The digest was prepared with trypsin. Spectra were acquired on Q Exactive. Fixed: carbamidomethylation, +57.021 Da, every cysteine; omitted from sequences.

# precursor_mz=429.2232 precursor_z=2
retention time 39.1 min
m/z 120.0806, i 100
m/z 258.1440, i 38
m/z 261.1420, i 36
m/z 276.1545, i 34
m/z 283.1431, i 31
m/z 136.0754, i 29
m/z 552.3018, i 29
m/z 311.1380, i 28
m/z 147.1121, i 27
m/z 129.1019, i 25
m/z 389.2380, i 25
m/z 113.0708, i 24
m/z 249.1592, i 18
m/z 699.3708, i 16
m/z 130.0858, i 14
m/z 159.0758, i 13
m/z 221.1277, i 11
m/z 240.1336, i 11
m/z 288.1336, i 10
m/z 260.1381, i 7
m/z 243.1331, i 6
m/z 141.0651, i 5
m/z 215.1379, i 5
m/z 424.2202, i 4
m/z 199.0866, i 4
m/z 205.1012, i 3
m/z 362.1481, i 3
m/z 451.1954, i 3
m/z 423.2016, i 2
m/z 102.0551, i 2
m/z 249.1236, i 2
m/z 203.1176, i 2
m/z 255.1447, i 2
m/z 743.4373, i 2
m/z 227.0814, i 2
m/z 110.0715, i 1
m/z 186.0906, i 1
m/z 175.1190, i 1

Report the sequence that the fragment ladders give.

The neutral mass of the precursor (m/z 429.2232, 2+) is 856.432 Da.

The y-ion series, read from the C-terminus, with a start of 19.018 (water plus a proton):
y1 147.1121: +128.0943 = K
y2 276.1545: +129.0424 = E
y3 389.2380: +113.0835 = L/I
y4 552.3018: +163.0638 = Y
y5 699.3708: +147.0690 = F
End of the y ladder to MH+: 158.07 = perhaps A + S, or G + T (order unknown)

These steps get as far as [gap 158.07]FYLEK, leaving the gaps open. I and L are not distinguished.

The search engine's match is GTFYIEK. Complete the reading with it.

The gap of 158.07 is GT, calculated 158.069.
Its calculated mass is 856.433 Da, and the precursor gives 856.432.

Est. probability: 90%
Competing matches: GTFYLEK (prob. 5%)
Fragment ions, assuming the first:
102.0551,E immonium
120.0806,F immonium
129.1019,y1-H2O
130.0858,y1-NH3
136.0754,Y immonium
141.0651,b2-H2O
147.1121,y1
159.0758,b2
215.1379,internal IE-CO
221.1277,internal TF-CO
243.1331,internal IE
249.1236,internal TF
258.1440,y2-H2O
276.1545,y2
283.1431,internal FY-CO
288.1336,b3-H2O
311.1380,internal FY
389.2380,y3
424.2202,internal FYI
451.1954,b4-H2O
552.3018,y4
699.3708,y5